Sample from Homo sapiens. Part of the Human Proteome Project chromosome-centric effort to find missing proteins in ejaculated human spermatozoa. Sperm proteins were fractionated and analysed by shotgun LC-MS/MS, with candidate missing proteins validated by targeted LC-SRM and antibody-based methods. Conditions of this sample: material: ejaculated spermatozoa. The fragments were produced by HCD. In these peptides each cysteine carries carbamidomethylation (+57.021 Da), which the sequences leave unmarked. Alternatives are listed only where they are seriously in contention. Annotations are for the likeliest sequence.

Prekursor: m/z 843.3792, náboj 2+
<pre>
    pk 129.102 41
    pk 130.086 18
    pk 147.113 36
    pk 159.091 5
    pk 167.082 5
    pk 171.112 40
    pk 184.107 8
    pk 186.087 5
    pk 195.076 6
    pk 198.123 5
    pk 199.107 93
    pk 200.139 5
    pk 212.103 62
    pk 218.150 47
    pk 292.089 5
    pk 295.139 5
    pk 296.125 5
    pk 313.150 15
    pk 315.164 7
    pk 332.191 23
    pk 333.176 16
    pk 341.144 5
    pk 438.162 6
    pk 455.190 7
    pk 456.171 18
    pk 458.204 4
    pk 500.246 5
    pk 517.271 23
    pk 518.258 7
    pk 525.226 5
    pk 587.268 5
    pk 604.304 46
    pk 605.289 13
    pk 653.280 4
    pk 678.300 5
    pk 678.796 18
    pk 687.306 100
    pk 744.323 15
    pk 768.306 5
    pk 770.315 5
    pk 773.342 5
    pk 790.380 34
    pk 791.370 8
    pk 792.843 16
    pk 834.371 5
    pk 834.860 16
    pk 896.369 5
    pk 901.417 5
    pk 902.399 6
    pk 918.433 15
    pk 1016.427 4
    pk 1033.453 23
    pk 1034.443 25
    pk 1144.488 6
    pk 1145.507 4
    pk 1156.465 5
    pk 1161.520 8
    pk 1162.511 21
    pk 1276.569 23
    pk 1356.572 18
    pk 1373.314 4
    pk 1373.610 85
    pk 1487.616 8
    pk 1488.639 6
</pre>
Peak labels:
147.113	y1+
218.150	y2+
332.191	y3+
517.271	y5+
604.304	y6+
790.380	y7+
918.433	y8+
1033.453	y9+
1161.520	y10+
1276.569	y11+
1373.610	y12+
687.306	y12++
744.323	y13++
792.843	y14++
199.107	b2+
313.150	b3+
525.226	b5+
653.280	b6+
768.306	b7+
896.369	b8+
129.102	y1-H2O+
130.086	y1-NH3+
200.139	y2-H2O+
315.164	y3-NH3+
500.246	y5-NH3+
587.268	y6-NH3+
901.417	y8-NH3+
1016.427	y9-NH3+
1144.488	y10-NH3+
1356.572	y12-NH3+
678.300	y12-H2O++
678.796	y12-NH3++
295.139	b3-H2O+
296.125	b3-NH3+
171.112	a2+
834.371	prec-H2O++
834.860	prec-NH3++
184.107	int PN-CO
186.087	int GQ
212.103	int PN
341.144	int PN[Deamidated]Q
456.171	int PN[Deamidated]QD
159.091	immonium W
Peptide matches:
  TPNPN[Deamidated]QDQWSGQNAK (confidence 70%)
  TPNPNQ[Deamidated]DQWSGQNAK (confidence 30%)
Source protein: Semenogelin-2 (SEMG2, Q02383)
Protein positions: 510-524
Taxon: Homo sapiens